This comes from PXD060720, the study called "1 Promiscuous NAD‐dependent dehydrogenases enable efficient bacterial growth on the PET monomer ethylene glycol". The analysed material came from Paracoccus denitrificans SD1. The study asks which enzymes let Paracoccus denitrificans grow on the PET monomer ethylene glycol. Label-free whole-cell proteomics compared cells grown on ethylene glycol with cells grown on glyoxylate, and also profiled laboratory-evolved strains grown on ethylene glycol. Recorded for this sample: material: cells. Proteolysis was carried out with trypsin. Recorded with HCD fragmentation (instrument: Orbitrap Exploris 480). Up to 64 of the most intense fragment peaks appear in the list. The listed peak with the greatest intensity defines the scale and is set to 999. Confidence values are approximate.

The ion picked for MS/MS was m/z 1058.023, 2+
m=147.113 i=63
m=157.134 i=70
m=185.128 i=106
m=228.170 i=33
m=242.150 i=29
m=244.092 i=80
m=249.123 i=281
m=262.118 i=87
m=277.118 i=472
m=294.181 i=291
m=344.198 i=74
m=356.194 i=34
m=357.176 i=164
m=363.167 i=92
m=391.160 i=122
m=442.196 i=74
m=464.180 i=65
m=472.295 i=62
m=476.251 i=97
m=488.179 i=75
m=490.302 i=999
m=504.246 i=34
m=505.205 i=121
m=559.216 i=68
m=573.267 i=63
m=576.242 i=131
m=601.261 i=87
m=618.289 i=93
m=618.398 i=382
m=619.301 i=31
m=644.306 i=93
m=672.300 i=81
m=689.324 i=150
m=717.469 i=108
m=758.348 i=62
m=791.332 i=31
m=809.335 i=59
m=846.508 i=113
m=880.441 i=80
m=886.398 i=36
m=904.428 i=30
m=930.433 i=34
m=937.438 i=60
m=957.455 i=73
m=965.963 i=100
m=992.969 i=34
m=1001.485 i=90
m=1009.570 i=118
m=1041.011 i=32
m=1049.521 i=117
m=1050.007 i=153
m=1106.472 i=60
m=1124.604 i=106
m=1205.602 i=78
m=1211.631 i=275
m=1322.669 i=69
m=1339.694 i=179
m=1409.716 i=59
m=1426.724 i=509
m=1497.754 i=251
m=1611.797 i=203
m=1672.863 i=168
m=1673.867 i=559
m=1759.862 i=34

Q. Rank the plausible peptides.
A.
#1 IAGDFNASQSDYEVKPVFK 99%

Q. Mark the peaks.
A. {"y1": 147.113, "a2": 157.134, "b2": 185.128, "internal-VK": 228.170, "b3": 242.150, "internal-AGD": 244.092, "internal-FN": 262.118, "y2": 294.181, "internal-PVF": 344.198, "b4": 357.176, "internal-AGDF": 391.160, "y4-H2O": 472.295, "a5": 476.251, "y4": 490.302, "b5": 504.246, "b6-NH3": 601.261, "b6": 618.289, "y5": 618.398, "b7-NH3": 672.300, "b7": 689.324, "y6": 717.469, "b8-H2O": 758.348, "y7": 846.508, "b9-H2O": 886.398, "y17-NH3²⁺": 957.455, "y17²⁺": 965.963, "y18-NH3²⁺": 992.969, "y18²⁺": 1001.485, "y8": 1009.570, "precursor-NH3²⁺": 1049.521, "b11": 1106.472, "y9": 1124.604, "y10": 1211.631, "y11-NH3": 1322.669, "y11": 1339.694, "y12": 1426.724, "y13": 1497.754, "y14": 1611.797}

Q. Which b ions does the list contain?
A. b2, b3, b4, b5, b6, b7 and b11.